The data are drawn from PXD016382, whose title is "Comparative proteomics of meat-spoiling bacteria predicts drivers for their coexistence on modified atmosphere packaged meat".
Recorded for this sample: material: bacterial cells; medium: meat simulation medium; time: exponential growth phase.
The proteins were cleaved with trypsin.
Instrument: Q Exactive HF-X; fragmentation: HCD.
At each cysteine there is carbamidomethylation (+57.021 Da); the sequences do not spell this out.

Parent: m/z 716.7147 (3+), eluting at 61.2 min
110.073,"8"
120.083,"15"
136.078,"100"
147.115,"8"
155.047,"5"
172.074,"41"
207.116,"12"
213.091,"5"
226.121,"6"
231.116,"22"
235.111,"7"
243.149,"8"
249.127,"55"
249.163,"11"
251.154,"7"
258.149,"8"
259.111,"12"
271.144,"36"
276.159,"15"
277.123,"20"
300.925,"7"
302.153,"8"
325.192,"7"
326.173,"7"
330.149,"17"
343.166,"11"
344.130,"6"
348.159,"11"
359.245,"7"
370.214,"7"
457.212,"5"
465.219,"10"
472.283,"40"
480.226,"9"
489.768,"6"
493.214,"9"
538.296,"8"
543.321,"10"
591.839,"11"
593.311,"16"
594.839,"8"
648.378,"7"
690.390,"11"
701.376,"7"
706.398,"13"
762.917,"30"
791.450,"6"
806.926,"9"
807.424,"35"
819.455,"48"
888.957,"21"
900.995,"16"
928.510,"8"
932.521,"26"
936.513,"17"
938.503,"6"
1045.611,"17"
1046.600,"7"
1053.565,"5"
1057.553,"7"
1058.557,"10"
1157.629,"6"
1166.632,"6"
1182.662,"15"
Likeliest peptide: EFAYINDLHILEFAPVEK [confident, 99%]
Molecular formula: C102H150N22O29
Error: +13.2 ppm
Share of listed intensity explained: 61%
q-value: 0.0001
Source protein: Probable septum site-determining protein MinC (minC, A0A2R8A1P7)
Location: 197-214
Order not fixed by the main ion series: E1-F2, N6-D7, L11-E12, P15-V16
Identified fragments: 136.078 -> imm Y, 249.127 -> a2, 819.455 -> y14^2+, 472.283 -> y4, 762.917 -> y13^2+, 932.521 -> y8, 277.123 -> b2, 936.513 -> y16^2+, 1045.611 -> y9, 330.149 -> b3-18, 900.995 -> y15^2+, 120.083 -> imm F, 1182.662 -> y10, 276.159 -> y2, 207.116 -> internal AY-28, 259.111 -> b2-18, 591.839 -> y10^2+, 348.159 -> b3, 343.166 -> internal IND, 690.390 -> y6, 543.321 -> y5, 480.226 -> internal NDLH, 493.214 -> b4-18, 147.115 -> y1, 110.073 -> imm H, 258.149 -> y2-18, 326.173 -> internal PVE, 648.378 -> y11^2+, 235.111 -> internal AY, 251.154 -> internal LH